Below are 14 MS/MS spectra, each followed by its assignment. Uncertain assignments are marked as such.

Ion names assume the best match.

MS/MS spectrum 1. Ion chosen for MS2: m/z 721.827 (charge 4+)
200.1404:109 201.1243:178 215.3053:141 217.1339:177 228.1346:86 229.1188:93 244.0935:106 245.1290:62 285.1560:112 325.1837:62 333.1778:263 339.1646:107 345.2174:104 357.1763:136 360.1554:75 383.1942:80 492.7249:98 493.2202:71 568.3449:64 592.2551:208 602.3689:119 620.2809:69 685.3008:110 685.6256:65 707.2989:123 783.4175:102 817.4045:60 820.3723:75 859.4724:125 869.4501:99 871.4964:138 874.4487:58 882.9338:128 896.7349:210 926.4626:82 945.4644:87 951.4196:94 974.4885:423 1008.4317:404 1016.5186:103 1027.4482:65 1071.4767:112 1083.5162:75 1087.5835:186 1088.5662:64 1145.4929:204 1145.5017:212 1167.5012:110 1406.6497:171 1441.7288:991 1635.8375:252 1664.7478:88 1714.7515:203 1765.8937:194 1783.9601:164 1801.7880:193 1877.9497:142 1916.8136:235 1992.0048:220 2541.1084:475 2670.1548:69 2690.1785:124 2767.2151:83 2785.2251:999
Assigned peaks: {"y3": 333.18, "y6": 592.26, "y8": 820.37, "y9": 951.42, "y10": 1008.43, "y11": 1145.49, "y17": 1714.75, "y18": 1801.79, "y19": 1916.81, "y20^2+": 1027.45, "y20^3+": 685.30, "y25": 2541.11, "y26^3+": 896.73, "y27": 2785.23, "b10": 1083.52, "y26-18": 2670.15, "y27-18": 2767.22, "PFD internal": 360.16}
Candidate: VPFDASTLHDSPAMAAQHGMIDSGN[+0.9840]GEK, 85%; else anything else, 15%
Bond coverage: 13 of 27 | Order not shown by the fragments: D4-L8, P12-Q17, I21-D22, S23-N25, G26-K28

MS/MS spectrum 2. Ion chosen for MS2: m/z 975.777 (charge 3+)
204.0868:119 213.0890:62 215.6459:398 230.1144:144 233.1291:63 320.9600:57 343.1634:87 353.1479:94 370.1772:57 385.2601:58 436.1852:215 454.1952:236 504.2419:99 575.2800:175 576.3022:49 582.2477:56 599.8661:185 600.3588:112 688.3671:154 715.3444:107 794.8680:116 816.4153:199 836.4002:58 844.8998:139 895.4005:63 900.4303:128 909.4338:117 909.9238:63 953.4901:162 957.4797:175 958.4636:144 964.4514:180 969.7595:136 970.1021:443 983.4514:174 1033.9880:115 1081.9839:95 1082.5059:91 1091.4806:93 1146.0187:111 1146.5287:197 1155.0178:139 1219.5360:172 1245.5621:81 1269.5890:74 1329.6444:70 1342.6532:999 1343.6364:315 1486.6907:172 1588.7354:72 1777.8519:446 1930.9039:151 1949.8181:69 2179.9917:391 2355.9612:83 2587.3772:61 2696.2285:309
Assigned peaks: {"y4": 504.24, "y5": 575.28, "y6": 688.37, "y7": 816.42, "y8": 953.49, "y9": 1082.51, "y10": 1245.56, "y11": 1342.65, "y12^2+": 715.34, "y13": 1486.69, "y15^2+": 844.90, "y16^2+": 909.43, "y19": 2179.99, "y20^2+": 1155.02, "y22^2+": 1269.59, "y24": 2696.23, "b2": 230.11, "y15-17^2+": 836.40, "y16-18^2+": 900.43, "y19-17^2+": 1081.98, "y20-18^2+": 1146.02, "y20-17^2+": 1146.53, "b2-17": 213.09, "b4-18": 370.18, "b10-17": 1091.48, "b11-18": 1219.54, "p-18^3+": 969.76, "p-17^3+": 970.10, "TGSP internal": 343.16}
Candidate: QTGTTQENTFETTGSPYEHQLAEAER, 75%; else anything else, 25%

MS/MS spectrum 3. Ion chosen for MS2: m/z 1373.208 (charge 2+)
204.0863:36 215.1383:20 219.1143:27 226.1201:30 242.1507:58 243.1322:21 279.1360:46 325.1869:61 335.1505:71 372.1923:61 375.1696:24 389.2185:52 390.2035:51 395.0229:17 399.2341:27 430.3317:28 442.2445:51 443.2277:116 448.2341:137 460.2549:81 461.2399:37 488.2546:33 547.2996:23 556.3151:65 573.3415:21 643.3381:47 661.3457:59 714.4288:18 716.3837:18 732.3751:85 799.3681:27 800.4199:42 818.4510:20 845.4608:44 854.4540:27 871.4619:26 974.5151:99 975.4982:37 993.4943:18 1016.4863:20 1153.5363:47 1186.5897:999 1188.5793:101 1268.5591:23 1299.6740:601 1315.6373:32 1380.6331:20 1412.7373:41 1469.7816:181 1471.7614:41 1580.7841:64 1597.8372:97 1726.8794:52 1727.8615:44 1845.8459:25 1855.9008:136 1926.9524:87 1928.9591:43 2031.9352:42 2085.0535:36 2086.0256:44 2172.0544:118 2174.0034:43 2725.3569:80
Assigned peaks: {"y2": 335.15, "y3": 448.23, "y4": 547.30, "y5": 661.35, "y6": 732.38, "y7": 845.46, "y8": 974.52, "y10": 1186.59, "y11": 1299.67, "y12": 1412.74, "y13": 1469.78, "y14": 1597.84, "y15": 1726.88, "y16": 1855.90, "y17": 1926.95, "y19": 2085.05, "y20": 2172.05, "b2": 242.15, "b3": 389.22, "b4": 460.25, "b5": 573.34, "b8": 818.45, "b3-17": 372.19, "b4-18": 442.24, "b4-17": 443.23, "b5-17": 556.32, "b6-17": 643.34, "b8-18": 800.42, "b9-18": 871.46, "b13-17": 1315.64, "EL-28 internal": 215.14, "FA internal": 219.11, "EL internal": 243.13}
Candidate: QLFALSGTAEEQGILPDELANVIC[+57.0215]R picked at isotope +1, 99%
Bond coverage: 20 of 24 | Order not shown by the fragments: Q1-L2, G7-T8, P16-D17, C24-R25

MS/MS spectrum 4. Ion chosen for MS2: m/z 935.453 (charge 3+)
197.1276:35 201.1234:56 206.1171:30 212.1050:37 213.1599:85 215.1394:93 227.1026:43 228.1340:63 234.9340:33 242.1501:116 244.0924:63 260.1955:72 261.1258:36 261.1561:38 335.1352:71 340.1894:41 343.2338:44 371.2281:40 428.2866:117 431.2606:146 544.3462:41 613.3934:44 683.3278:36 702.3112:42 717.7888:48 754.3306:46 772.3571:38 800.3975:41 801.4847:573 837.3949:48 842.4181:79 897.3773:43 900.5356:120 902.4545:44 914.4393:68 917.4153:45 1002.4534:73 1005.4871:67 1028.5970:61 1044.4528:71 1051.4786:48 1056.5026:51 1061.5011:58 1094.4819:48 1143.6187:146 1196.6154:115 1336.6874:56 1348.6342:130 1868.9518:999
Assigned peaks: {"y2": 260.20, "y4": 431.26, "y5": 544.35, "y8": 801.48, "y9": 900.54, "y10": 1028.60, "y11": 1143.62, "b2": 215.14, "b7": 800.40, "b9": 1044.45, "b2-18": 197.13, "GSII internal": 371.23}
Candidate: ITNDAREDEMEENLDQVGSIIGNLK picked at isotope +1, 90%
Bond coverage: 10 of 24 | Order not shown by the fragments: I1-T2, N3-E7, D8-E9, M10-L14, G18-I20, G22-N23, L24-K25

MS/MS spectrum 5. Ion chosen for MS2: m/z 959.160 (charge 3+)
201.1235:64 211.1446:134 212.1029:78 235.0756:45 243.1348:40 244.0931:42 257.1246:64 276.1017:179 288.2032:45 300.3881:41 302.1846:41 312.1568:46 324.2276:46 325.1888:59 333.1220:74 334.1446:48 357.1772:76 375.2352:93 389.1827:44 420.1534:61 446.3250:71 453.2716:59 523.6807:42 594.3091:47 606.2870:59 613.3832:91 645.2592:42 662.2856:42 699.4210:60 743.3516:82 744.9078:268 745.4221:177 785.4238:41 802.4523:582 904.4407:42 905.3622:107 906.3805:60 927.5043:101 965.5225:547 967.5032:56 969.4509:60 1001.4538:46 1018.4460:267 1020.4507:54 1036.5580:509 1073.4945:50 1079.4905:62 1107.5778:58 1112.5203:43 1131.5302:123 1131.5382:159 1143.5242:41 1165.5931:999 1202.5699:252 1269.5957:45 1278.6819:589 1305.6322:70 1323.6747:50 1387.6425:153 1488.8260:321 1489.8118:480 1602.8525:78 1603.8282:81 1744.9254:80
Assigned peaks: {"y3": 375.24, "y6": 745.42, "y7": 802.45, "y8": 965.52, "y9": 1036.56, "y10": 1165.59, "y11": 1278.68, "y13": 1488.83, "y13^2+": 744.91, "y14": 1602.85, "y16": 1744.93, "y20^2+": 1107.58, "b2": 276.10, "b3": 333.12, "b4": 420.15, "b6": 662.29, "b8": 905.36, "b9": 1018.45, "b10": 1131.54, "b11": 1202.57, "b13": 1387.64, "y5-18": 613.38, "y7-17": 785.42, "b2-64": 212.10, "b6-17": 645.26, "SL internal": 201.12, "PL internal": 211.14, "LE internal": 243.13, "DQ internal": 244.09, "AAN internal": 257.12, "PLL internal": 324.23, "NPL internal": 325.19, "DQI internal": 357.18, "PLLE internal": 453.27}
Candidate: M[+15.9949]QGSLEDQIIAANPLLEAYGNAK[+57.0215]TVR, 70%; else anything else, 30%

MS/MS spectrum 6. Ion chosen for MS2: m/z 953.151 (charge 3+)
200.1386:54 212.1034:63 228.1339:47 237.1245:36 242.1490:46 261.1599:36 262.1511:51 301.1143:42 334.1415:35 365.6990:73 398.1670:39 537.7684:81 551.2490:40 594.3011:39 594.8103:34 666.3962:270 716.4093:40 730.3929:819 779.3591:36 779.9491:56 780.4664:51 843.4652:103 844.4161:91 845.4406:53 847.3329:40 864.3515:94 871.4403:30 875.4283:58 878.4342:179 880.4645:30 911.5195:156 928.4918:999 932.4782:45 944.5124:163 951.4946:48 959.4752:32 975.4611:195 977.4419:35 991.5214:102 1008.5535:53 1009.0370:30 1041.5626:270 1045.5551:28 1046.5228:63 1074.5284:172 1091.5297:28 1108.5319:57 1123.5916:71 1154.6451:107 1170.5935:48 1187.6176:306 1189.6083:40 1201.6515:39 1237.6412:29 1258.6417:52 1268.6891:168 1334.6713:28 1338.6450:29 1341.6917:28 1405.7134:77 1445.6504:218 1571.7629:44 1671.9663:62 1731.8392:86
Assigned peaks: {"y6": 730.39, "y6^2+": 365.70, "y7": 843.47, "y8": 944.51, "y10": 1187.62, "y10^2+": 594.30, "y11": 1258.64, "y12": 1405.71, "b11": 1108.53, "b13": 1338.65, "y6-64": 666.40, "y10-17": 1170.59, "b10-18": 977.44, "a2": 237.12, "FAD internal": 334.14}
Candidate: YTPPGAGSYTIMVLFADQTIPM[+15.9949]TPIR picked at isotope +1, 85%; else anything else, 15%
Bond coverage: 8 of 25 | Order not shown by the fragments: Y1-I11, M12-V13, D17-Q18, P21-R26

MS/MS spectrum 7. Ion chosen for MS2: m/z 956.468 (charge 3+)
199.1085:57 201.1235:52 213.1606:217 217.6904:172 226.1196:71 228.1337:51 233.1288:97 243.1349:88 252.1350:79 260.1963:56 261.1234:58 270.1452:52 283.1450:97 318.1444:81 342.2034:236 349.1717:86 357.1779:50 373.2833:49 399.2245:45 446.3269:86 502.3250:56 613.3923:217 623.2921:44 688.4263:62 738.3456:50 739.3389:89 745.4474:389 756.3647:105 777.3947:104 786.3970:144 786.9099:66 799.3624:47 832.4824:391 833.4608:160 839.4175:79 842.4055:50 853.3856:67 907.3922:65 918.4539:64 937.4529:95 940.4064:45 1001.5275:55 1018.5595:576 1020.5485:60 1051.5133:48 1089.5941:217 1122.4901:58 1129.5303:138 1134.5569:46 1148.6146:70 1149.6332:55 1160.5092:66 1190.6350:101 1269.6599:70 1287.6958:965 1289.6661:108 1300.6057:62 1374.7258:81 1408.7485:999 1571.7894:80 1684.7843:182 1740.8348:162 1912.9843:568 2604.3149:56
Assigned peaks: {"y2": 260.20, "y3": 373.28, "y4": 502.33, "y6": 688.43, "y7": 745.45, "y8": 832.48, "y9": 1018.56, "y10": 1089.59, "y11": 1190.64, "y12": 1287.70, "y13": 1374.73, "b4": 399.22, "b7": 756.36, "y9-17": 1001.53, "y18-18^2+": 918.45, "b7-17": 739.34, "b11-17": 1160.51, "PT internal": 199.11, "VL internal": 213.16, "LE internal": 243.13, "PTA-18 internal": 252.14, "PTA internal": 270.15, "VLE internal": 342.20, "SPTA internal": 357.18}
Candidate: GVLEGNWSGNYTGGTSPTAWSGSVEILK, 90%
Bond coverage: 13 of 27 | Order not shown by the fragments: G1-E4, G5-W7, S8-T15, S23-V24, L27-K28

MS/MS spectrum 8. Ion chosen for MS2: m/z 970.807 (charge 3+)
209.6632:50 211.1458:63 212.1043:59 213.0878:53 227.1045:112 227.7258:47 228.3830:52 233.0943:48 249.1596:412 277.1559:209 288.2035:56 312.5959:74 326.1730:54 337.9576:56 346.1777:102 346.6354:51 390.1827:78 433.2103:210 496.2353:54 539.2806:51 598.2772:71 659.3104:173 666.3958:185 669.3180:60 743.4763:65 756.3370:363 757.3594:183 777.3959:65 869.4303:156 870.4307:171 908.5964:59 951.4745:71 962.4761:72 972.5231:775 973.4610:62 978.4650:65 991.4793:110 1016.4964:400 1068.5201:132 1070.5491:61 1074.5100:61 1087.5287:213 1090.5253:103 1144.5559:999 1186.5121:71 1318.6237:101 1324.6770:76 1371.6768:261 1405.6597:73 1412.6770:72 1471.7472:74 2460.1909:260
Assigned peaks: {"y3": 390.18, "y5": 598.28, "y6": 669.32, "y7": 756.34, "y8": 869.43, "y9": 1016.50, "y10": 1087.53, "y11": 1144.56, "y13": 1371.68, "y23": 2460.19, "b2": 277.16, "b3-18": 346.18, "b4-18": 433.21, "b6-18": 659.31, "a2": 249.16, "PE internal": 227.10, "PEV internal": 326.17, "y8 isotope": 870.43}
Candidate: LYSSPEVSFQQSSVNLGAFISAAHYHA, 90%
Bond coverage: 11 of 26 | Order not shown by the fragments: L1-Y2, P5-V14, N15-L16, A23-H24, Y25-A27

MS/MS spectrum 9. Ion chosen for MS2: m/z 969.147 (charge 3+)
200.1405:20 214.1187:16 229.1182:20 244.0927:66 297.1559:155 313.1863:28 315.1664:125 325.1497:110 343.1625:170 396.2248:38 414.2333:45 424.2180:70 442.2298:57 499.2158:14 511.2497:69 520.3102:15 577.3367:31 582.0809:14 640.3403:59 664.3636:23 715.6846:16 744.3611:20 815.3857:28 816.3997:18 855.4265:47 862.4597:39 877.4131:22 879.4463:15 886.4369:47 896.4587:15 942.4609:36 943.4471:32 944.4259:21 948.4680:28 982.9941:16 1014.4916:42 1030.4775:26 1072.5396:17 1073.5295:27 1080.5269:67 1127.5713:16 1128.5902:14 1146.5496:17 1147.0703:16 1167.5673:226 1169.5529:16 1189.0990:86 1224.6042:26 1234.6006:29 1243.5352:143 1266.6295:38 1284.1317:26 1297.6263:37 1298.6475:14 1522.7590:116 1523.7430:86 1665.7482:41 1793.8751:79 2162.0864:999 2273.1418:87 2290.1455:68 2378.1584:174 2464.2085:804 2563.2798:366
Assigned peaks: {"y4": 520.31, "y5": 577.34, "y6": 664.36, "y9": 879.45, "y12": 1080.53, "y13": 1167.57, "y14": 1266.63, "y17": 1522.76, "y19": 1793.88, "y23": 2162.09, "y24": 2290.15, "y25^2+": 1189.10, "y26": 2464.21, "y27": 2563.28, "b3": 244.09, "b4": 343.16, "b5": 442.23, "b8": 744.36, "b10": 942.46, "y10-18": 948.47, "y23-18^2+": 1072.54, "y24-17": 2273.14, "b4-18": 325.15, "b5-18": 424.22, "b6-18": 511.25, "a4": 315.17, "a5": 414.23, "GGV internal": 214.12, "GGVV internal": 313.19, "PTAVRN[+0.9840] internal": 640.34}
Candidate: EGGVVSSQPTAVRN[+0.9840]GQAVSGGSSGASGPYIK, 90%
Bond coverage: 16 of 30 | Order not shown by the fragments: E1-G3, P9-T10, A11-V12, R13-N14, G15-A17, G20-S22, S23-A25, P28-K31

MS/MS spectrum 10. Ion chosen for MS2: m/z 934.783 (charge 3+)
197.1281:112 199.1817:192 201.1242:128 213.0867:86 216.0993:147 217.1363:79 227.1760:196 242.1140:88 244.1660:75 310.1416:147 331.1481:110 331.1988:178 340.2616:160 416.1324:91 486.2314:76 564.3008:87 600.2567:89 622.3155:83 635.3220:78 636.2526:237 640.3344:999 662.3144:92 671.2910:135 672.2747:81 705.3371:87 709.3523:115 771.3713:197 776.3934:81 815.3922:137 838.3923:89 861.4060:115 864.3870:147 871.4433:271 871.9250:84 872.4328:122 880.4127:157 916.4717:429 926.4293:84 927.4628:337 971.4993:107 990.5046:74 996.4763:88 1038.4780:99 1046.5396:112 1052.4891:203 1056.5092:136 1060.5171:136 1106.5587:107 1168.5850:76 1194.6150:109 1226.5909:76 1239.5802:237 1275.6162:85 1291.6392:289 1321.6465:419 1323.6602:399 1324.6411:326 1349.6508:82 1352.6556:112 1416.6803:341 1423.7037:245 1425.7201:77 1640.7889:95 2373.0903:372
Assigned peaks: {"y3": 331.20, "y6": 640.33, "y7": 771.37, "y9": 927.46, "y10": 1056.51, "y17^2+": 871.44, "b8": 864.39, "b10": 1060.52, "y6-18": 622.32, "y10-18": 1038.48, "y12-17": 1239.58, "PGS internal": 242.11, "PPD internal": 310.14}
Candidate: VDISYDGNPVPGSPFTVEGVMPPDPSK picked at isotope +1, 90%
Bond coverage: 7 of 26 | Order not shown by the fragments: V1-N8, P9-V10, P11-V17, G19-V20, P22-D24, P25-K27

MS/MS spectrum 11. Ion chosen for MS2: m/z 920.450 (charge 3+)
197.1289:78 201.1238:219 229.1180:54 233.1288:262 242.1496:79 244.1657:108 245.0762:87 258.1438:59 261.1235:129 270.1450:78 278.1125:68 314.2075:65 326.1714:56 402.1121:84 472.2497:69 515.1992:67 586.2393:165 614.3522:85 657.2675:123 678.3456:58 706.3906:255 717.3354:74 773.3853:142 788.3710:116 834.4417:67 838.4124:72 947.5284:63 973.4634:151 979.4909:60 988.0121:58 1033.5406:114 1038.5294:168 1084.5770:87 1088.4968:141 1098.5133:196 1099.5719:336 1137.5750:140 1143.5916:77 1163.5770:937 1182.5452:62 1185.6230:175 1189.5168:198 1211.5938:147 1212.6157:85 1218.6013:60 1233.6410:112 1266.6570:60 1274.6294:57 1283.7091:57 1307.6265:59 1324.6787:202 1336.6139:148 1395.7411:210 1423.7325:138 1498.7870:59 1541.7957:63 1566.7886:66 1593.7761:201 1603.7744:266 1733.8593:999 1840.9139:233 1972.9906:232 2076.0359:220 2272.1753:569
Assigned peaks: {"y2": 244.17, "y5": 472.25, "y7": 717.34, "y8": 788.37, "y10": 973.46, "y11": 1088.50, "y12": 1189.52, "y13": 1336.61, "b2": 245.08, "b9": 1098.51, "b10": 1211.59, "b11": 1324.68, "b12": 1423.73}
Candidate: EDFLQTQHVIIVFTDGQANMGGNPK, 98%
Bond coverage: 12 of 24 | Order not shown by the fragments: E1-D2, F3-V9, G16-Q17, N19-M20, G21-N23, P24-K25

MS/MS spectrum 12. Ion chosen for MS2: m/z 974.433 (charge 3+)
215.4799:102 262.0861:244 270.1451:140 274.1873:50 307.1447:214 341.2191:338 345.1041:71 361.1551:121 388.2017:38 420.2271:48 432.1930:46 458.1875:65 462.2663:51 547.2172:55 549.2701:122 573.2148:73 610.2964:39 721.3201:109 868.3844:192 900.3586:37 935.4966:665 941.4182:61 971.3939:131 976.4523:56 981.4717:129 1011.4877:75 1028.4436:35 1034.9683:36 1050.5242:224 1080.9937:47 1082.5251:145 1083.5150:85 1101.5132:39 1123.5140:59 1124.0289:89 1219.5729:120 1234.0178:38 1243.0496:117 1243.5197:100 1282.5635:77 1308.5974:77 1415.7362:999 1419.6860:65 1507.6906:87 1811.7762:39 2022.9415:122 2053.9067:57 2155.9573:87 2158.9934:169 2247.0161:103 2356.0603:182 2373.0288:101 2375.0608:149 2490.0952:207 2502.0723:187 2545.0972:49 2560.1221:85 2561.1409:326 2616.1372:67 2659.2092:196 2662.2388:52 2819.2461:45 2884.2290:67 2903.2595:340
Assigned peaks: {"y2": 307.14, "y3": 420.23, "y4": 549.27, "y6": 721.32, "y7": 868.38, "y8": 981.47, "y9": 1082.53, "y10": 1219.57, "y10^2+": 610.30, "y12": 1419.69, "y17^2+": 1011.49, "y18": 2158.99, "y19^2+": 1123.51, "y20": 2375.06, "y21": 2490.10, "y22": 2561.14, "b2": 262.09, "b3": 361.16, "b4": 432.19, "b5": 547.22, "b8": 900.36, "b9": 971.39, "b18": 2053.91, "b21": 2373.03, "b22": 2502.07}
Candidate: TC[+57.0215]VADESHAGC[+57.0215]EK[+57.0215]SLHTLFGDELC[+57.0215]K, 60%; else TC[+57.0215]VADESHAGC[+57.0215]E[+57.0215]KSLHTLFGDELC[+57.0215]K, 15%; else anything else, 25%
The site of the modification is ambiguous.

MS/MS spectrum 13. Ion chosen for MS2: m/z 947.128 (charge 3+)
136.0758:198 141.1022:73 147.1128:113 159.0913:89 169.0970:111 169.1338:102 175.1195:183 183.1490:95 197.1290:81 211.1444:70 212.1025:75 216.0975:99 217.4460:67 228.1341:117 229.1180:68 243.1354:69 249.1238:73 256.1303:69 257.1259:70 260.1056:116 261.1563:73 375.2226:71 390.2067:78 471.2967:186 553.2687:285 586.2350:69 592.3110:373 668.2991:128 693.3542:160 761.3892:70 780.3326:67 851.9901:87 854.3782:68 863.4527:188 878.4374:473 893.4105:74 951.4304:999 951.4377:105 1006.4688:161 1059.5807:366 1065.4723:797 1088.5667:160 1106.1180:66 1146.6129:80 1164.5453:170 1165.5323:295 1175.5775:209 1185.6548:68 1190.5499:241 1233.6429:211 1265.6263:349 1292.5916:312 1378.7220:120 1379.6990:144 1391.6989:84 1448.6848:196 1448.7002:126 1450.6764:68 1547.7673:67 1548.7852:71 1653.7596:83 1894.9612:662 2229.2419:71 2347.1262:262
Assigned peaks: {"y1": 175.12, "y3": 390.21, "y4": 553.27, "y5": 668.30, "y6": 854.38, "y7": 951.43, "y8": 1065.47, "y9": 1164.55, "y10": 1292.59, "y12": 1448.68, "b2": 169.10, "b3": 256.13, "b8": 878.44, "b10": 1088.57, "b13": 1391.70, "b14": 1448.70, "b15": 1547.77, "a2": 141.10, "a3": 228.13, "LP-28 internal": 183.15, "LP internal": 211.14, "NP internal": 212.10, "SQ internal": 216.10, "DL internal": 229.12, "imm Y": 136.08, "imm W": 159.09}
Candidate: APSDLSH[+57.0215]LPISDTGVQVNPWDYSQR, 55%; else APSD[+57.0215]LSHLPISDTGVQVNPWDYSQR, 20%; else anything else, 25%
The site of the modification is ambiguous.

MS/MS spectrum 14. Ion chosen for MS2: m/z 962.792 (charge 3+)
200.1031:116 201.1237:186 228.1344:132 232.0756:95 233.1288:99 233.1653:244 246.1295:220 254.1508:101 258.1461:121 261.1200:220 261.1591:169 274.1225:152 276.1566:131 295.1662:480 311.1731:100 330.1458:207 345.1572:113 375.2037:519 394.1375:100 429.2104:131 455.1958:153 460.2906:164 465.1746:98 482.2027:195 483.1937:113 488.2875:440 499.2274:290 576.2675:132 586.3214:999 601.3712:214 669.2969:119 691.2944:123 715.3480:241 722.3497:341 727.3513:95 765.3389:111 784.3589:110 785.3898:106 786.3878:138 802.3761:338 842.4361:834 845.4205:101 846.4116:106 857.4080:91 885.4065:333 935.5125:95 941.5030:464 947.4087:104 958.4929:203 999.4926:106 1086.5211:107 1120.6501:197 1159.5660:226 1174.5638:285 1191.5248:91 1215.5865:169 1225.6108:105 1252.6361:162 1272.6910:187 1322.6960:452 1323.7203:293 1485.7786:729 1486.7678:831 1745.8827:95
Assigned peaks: {"y2": 295.17, "y3": 455.20, "b2": 261.16, "b3": 375.20, "b4": 488.29, "b5": 601.37, "b10": 1120.65, "b12": 1322.70, "b13": 1485.78, "b15": 1745.88, "y21-17^2+": 1191.52, "a2": 233.17, "a4": 460.29, "AC[+57.0215]L internal": 345.16, "PYSVE internal": 576.27, "PYSVED internal": 691.29}
Candidate: IFNLLPVHSVSDYPYSVEDGQAC[+57.0215]LY, 90%
Bond coverage: 10 of 24 | Order not shown by the fragments: I1-F2, P6-V10, S11-D12, P14-Y15, S16-A22, L24-Y25

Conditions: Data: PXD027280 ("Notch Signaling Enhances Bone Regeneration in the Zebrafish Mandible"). The sample material stems from Danio rerio. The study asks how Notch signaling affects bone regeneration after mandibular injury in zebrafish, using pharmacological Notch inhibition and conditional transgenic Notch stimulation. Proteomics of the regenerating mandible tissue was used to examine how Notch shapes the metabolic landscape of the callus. Digest: trypsin. The measurements were made on Q Exactive HF. Multiply charged fragments may be listed at their singly charged m/z, since the data were charge-deconvoluted.